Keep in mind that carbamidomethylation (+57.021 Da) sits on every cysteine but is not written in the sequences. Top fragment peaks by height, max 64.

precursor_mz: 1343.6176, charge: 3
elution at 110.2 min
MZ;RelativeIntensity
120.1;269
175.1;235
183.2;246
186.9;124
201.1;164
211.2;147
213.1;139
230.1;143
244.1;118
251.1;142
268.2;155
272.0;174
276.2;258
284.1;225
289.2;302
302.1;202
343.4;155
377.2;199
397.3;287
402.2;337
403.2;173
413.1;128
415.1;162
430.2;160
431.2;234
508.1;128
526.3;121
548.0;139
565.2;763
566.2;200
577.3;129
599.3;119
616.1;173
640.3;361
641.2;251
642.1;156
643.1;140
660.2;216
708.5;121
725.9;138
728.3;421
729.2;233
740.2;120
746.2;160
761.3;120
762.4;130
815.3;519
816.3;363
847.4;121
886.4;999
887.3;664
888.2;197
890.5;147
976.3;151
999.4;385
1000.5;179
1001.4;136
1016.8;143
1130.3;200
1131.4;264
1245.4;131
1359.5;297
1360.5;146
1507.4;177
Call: EATFQTTEPTRDEFPLGEAGDVMFNDMIASYYINR
Assignment confidence: 90%
Modified residues: none; Chemical formula: C177H262N44O60S2; Monoisotopic mass: 4027.8244 Da; Share of listed intensity explained: 50%; Bonds covered: 12 of 34; Neutral mass: 4027.831 Da; Order not fixed by the main ion series: E1-A2, F4-Q5, T6-F24, N25-M27
Assignments:
120.1 → imm F
175.1 → y1
201.1 → b2
272.0 → y2-NH3
284.1 → b3-H2O
289.2 → y2
302.1 → b3
402.2 → y3
431.2 → b4-H2O
565.2 → y4
566.2 → y4 isotope
577.3 → b5
660.2 → b6-H2O
728.3 → y5
729.2 → y5 isotope
761.3 → b7-H2O
815.3 → y6
886.4 → y7
887.3 → y7 isotope
999.4 → y8
1000.5 → y8 isotope
1359.5 → y11

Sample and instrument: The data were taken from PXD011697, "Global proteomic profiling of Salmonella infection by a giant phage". The sample analysed here came from Salmonella phage SPN3US. Sample conditions: material: cells; medium: M9CA medium with glucose. Protease for the digest: trypsin. The instrument in this experiment was Orbitrap Fusion Lumos. Fragments were measured at unit resolution, so match them within 0.5 m/z.